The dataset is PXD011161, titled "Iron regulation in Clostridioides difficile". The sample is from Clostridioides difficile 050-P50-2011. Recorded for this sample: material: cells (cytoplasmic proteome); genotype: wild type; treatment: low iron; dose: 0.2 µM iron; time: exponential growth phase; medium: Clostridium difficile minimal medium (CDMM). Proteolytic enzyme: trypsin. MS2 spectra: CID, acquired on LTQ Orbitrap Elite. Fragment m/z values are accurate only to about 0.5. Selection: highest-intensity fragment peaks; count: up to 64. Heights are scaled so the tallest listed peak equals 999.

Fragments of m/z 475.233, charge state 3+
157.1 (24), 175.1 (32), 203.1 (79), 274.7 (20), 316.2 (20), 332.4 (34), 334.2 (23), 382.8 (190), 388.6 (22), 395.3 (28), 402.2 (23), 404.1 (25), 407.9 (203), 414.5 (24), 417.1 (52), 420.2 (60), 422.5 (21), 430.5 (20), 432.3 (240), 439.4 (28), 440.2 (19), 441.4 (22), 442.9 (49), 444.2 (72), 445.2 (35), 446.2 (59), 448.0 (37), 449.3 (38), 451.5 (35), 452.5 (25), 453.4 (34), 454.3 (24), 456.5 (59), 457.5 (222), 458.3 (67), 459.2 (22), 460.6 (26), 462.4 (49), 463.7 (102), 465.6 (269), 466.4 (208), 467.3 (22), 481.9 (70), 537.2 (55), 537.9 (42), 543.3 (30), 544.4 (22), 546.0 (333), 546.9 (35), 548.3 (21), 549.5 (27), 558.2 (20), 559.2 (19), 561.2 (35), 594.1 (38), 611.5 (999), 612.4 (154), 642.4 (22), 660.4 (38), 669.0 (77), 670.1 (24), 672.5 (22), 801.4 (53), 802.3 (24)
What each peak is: [(420.2, "y4"), (548.3, "y5"), (382.8, "y7^2"), (432.3, "y8^2"), (546.0, "y10^2"), (611.5, "y11^2"), (407.9, "y11^3"), (203.1, "b2"), (334.2, "b3"), (561.2, "b5")]
What it could be:
  SDMQVVTDKGSTR (0.99)
Modified residues: none
Calculated mass: 1422.6773 Da